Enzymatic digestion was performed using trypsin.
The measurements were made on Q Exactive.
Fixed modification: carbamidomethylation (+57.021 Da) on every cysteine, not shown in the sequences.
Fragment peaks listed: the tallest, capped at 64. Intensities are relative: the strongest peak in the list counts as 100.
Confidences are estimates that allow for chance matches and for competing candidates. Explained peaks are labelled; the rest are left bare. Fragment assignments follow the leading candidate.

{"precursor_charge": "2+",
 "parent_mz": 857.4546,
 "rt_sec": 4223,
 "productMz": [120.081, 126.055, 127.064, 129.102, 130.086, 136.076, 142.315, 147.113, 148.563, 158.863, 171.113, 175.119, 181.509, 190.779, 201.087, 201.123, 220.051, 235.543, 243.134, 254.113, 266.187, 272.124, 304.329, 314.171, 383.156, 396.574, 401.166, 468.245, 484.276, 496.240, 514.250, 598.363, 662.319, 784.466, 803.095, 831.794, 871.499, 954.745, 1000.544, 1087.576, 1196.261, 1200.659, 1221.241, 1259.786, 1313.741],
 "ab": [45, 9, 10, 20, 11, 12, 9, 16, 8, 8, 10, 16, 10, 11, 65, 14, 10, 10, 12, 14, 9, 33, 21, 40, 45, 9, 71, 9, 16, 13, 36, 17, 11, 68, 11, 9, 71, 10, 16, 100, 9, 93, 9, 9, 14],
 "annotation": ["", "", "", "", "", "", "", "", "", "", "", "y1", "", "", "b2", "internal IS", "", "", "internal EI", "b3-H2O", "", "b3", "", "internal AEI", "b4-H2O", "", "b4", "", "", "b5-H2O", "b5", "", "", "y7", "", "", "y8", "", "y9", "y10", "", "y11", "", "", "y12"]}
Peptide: EAAEIISESPSALQLR, 99%
Chemical formula: C73H124N20O27 | Mass error: +0.1 ppm | Order not fixed by the main ion series: E1-A2, P10-L15